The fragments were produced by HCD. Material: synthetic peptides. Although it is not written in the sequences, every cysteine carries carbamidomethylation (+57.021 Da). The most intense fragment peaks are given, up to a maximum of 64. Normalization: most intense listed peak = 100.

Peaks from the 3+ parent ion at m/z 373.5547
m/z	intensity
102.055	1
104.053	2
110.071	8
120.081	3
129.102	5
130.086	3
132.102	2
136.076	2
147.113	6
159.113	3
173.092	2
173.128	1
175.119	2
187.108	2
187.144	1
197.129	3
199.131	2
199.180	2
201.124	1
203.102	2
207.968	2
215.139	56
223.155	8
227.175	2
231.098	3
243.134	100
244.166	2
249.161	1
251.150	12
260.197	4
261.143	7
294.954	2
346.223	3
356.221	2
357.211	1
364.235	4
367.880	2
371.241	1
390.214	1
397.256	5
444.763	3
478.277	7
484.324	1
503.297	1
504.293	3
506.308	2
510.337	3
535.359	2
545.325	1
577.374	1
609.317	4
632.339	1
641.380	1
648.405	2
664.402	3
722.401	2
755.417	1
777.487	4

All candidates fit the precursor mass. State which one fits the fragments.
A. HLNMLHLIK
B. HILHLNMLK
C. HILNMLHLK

HILNMLHLK, listed as C. How many b and y ions match? 6 for A, 5 for B and 12 for C.

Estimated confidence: 0.99
Explained peaks:
251.150: b2
110.071: immonium H
223.155: a2
478.277: b4
147.113: y1
129.102: y1-18
397.256: y3
609.317: b5
260.197: y2
364.235: b3
510.337: y4
130.086: y1-17
346.223: b3-18
367.880: precursor-17^3
199.131: y3^2
104.053: immonium M
722.401: b6
755.417: y6
641.380: y5